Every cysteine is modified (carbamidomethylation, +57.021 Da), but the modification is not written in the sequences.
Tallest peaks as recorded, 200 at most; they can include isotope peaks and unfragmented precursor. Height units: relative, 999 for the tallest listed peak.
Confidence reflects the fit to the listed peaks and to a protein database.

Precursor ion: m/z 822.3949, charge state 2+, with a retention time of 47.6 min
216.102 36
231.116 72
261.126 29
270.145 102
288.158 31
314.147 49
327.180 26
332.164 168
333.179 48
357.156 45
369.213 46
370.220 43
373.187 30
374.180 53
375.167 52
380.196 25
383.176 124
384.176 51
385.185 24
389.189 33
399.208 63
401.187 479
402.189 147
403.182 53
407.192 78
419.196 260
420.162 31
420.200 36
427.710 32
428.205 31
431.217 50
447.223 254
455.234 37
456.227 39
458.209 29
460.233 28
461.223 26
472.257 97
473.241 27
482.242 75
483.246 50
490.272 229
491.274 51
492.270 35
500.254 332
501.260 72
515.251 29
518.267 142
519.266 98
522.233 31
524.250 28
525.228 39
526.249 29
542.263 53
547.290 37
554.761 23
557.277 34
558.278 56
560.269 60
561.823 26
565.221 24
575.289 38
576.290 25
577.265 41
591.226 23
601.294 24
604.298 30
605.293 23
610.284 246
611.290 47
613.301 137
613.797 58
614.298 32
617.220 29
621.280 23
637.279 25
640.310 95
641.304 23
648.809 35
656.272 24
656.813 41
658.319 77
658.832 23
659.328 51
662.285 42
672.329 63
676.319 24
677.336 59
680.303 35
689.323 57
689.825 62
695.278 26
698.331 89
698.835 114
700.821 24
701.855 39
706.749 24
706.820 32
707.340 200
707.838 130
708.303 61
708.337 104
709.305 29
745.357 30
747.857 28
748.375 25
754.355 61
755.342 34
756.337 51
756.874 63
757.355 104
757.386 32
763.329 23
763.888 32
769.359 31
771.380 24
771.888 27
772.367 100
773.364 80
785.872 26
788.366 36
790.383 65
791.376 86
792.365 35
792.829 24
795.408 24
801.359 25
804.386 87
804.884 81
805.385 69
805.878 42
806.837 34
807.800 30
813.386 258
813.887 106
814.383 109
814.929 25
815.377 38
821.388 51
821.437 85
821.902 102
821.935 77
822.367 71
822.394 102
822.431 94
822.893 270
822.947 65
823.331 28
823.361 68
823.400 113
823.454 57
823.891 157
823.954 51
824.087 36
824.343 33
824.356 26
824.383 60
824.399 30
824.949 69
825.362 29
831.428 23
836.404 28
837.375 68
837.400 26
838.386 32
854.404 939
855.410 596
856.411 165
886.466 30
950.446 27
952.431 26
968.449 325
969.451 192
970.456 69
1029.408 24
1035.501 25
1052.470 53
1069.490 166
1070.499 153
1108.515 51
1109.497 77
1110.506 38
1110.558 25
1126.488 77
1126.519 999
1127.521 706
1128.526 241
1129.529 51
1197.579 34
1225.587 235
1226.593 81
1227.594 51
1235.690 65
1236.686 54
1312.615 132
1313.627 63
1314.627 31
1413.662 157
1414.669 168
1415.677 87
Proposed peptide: MVTSVGTNPFYNGEK
Estimated probability: 0.99
Also possible: none
Modified residues: none
Share of listed intensity explained: 67%
Order not shown by the fragments: G13-K15
Labelled peaks: b2 = 231.12, internal-VTS-H2O = 270.15, internal-VTS = 288.16, b3-H2O = 314.15, b3 = 332.16, y3 = 333.18, b4-H2O = 401.19, b4-H2O isotope = 402.19, b4 = 419.20, b4 isotope = 420.20, y7^2+ = 427.71, y4 = 447.22, a5 = 490.27, a5 isotope = 491.27, b5-H2O = 500.25, b5-H2O isotope = 501.26, b5 = 518.27, b5 isotope = 519.27, internal-NPFY = 522.23, y9-H2O^2+ = 526.25, a6 = 547.29, y10-H2O^2+ = 554.76, b6-H2O = 557.28, b6 = 575.29, b6 isotope = 576.29, y11-H2O^2+ = 604.30, y5 = 610.28, y5 isotope = 611.29, y11^2+ = 613.30, y12^2+ = 656.81, b7-H2O = 658.32, b7-H2O isotope = 659.33, y13-H2O^2+ = 698.33, y13-NH3^2+ = 698.84, y13^2+ = 707.34, y13^2+ isotope = 707.84, internal-PFYNGE = 708.30, y13^2+ 2nd isotope = 708.34, internal-PFYNGE isotope = 709.31, y14-H2O^2+ = 747.86, y14^2+ = 756.87, y6 = 757.36, b8-H2O = 772.37, b8-H2O isotope = 773.36, b8 = 790.38, prec-H2O^2+ = 813.39, prec-H2O^2+ isotope = 813.89, prec-H2O^2+ 2nd isotope = 814.38, prec^2+ = 822.39, y7-H2O = 836.40, y7-NH3 = 837.38, y7-H2O isotope = 837.40, y7-NH3 isotope = 838.39, y7 = 854.40, y7 isotope = 855.41, y7 2nd isotope = 856.41, y8-H2O = 950.45, y8 = 968.45, y8 isotope = 969.45, y8 2nd isotope = 970.46, y9-NH3 = 1052.47, y9 = 1069.49, y9 isotope = 1070.50, y10-H2O = 1108.52, y10-NH3 = 1109.50, y10-NH3 isotope = 1110.51, y10 = 1126.52, y10 isotope = 1127.52, y10 2nd isotope = 1128.53, y10 3rd isotope = 1129.53, b11 = 1197.58, y11 = 1225.59, y11 isotope = 1226.59, y11 2nd isotope = 1227.59, y12 = 1312.62, y12 isotope = 1313.63, y12 2nd isotope = 1314.63, y13 = 1413.66, y13 isotope = 1414.67, y13 2nd isotope = 1415.68

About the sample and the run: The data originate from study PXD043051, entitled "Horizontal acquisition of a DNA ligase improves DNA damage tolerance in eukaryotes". The sample was prepared from Adineta vaga. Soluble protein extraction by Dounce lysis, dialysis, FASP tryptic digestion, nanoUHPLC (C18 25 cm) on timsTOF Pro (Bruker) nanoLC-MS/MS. Sample details: material: whole animal soluble protein extract. Proteolysis: trypsin. Note that the instrument was timsTOF Pro.